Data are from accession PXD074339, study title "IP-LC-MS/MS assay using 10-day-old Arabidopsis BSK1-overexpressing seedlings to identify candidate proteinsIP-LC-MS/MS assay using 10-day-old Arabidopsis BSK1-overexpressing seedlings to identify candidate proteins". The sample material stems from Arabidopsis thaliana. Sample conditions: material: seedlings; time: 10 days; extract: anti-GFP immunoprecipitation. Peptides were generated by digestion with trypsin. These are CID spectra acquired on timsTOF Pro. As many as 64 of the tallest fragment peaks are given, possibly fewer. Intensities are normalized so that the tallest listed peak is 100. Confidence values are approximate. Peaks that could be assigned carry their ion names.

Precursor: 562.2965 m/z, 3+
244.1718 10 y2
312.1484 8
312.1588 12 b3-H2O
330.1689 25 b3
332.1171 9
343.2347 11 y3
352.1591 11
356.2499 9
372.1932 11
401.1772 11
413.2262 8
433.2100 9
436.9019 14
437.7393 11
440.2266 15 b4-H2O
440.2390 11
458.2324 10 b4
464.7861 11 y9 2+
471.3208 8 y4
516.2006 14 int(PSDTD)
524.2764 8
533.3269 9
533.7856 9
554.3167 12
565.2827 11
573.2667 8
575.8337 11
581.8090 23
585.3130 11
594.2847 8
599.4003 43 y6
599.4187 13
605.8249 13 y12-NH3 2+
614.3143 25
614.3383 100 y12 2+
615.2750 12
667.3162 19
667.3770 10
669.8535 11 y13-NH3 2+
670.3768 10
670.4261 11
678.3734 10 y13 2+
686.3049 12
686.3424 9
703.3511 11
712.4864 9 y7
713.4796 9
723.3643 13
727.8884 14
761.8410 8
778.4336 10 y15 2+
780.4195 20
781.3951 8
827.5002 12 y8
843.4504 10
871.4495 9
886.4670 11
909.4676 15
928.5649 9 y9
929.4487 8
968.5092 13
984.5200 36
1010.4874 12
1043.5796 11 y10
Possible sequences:
- ESLQPSDTDLGAKVPK (0.90)
Modifications: none | Elemental formula: C72H121N19O27 | Precursor error: -0.2 ppm | Matched intensity: 39% | Cleavages seen: 11 of 15 | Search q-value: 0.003 | Observed mass: 1683.868 Da | Cleavage: one end was not made by the enzyme | Order not fixed by the main ion series: S2-L3, P5-S6, G11-A12, P15-K16